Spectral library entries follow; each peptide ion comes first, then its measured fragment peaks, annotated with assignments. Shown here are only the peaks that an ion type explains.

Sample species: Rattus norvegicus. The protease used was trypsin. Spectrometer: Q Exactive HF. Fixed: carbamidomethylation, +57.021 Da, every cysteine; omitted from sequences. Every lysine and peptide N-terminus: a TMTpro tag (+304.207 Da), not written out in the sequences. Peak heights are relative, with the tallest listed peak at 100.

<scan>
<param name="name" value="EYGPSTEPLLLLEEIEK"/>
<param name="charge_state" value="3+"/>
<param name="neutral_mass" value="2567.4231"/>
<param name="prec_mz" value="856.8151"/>
<moz>136.076 183.149 199.180 211.144 213.087 215.139 227.103 227.175 231.098 241.082 243.134 259.093 305.214 324.228 328.150 356.218 372.176 434.257 437.312 451.320 485.260 550.396 562.352 580.363 597.320 654.342 679.440 693.447 751.395 804.479 810.431 820.416 822.489 838.427 921.464 933.521 939.476 951.532 1040.521 1046.607 1050.506 1064.616 1068.517 1147.559 1165.570 1177.699 1250.661 1260.642 1278.654 1290.788 1363.747 1373.728 1391.738 1476.821 1486.814 1504.822 1617.901</moz>
<RelativeIntensity>2 14 4 16 2 3 1 5 2 1 5 3 4 13 1 2 4 8 4 32 2 1 6 42 6 14 1 23 5 4 2 4 17 15 17 5 10 21 4 1 34 12 100 5 18 5 4 3 35 1 3 3 30 1 1 12 2</RelativeIntensity>
<assignment>"imm Y" "int. PL-CO" "int. LL-CO" "int. PL" "int. TE-H2O" "int. LE-CO" "int. EP" "int. LL" "int. TE" "int. EE-H2O" "int. LE" "int. EE" "whole tag" "int. PLL" "int. TEP" "int. LLE" "int. LEE" "b1" "int. PLLL" "y1" "int. LLEE" "int. PLLLL" "y2-H2O" "y2" "b2" "b3" "int. PLLLLE" "y3" "b4" "y4-H2O" "a5" "b5-H2O" "y4" "b5" "b6-H2O" "y5-H2O" "b6" "y5" "a7" "y6-H2O" "b7-H2O" "y6" "b7" "b8-H2O" "b8" "y7" "a9" "b9-H2O" "b9" "y8" "a10" "b10-H2O" "b10" "a11" "b11-H2O" "b11" "b12"</assignment>
</scan>
Conf.: 0.99

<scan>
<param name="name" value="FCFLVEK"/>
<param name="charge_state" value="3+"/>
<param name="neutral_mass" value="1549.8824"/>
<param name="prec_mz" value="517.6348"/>
<moz>120.081 305.214 424.287 451.319 452.282 562.351 580.362 612.312 731.386 759.382</moz>
<RelativeIntensity>23 13 15 23 100 7 27 20 3 7</RelativeIntensity>
<assignment>"imm F" "whole tag" "a1" "y1" "b1" "y2-H2O" "y2" "b2" "a3" "b3"</assignment>
</scan>
Conf.: 0.85

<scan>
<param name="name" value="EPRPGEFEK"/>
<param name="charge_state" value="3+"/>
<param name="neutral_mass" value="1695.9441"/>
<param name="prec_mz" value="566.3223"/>
<moz>120.081 305.214 344.209 406.262 434.257 451.320 562.352 580.362 670.384 727.431 824.458 913.494 953.501 970.527 1010.547 1218.643 1246.637 1263.702 1696.951</moz>
<RelativeIntensity>7 18 3 6 39 31 3 9 9 8 2 3 3 5 18 4 7 52 100</RelativeIntensity>
<assignment>"imm F" "whole tag" "b3(2+)" "a1" "b1" "y1" "y2-H2O" "y2" "b3-NH3" "y3" "b5-NH3" "y5" "b6-NH3" "b6" "y6" "a8" "b8" "y8" "p"</assignment>
</scan>
Conf.: 0.99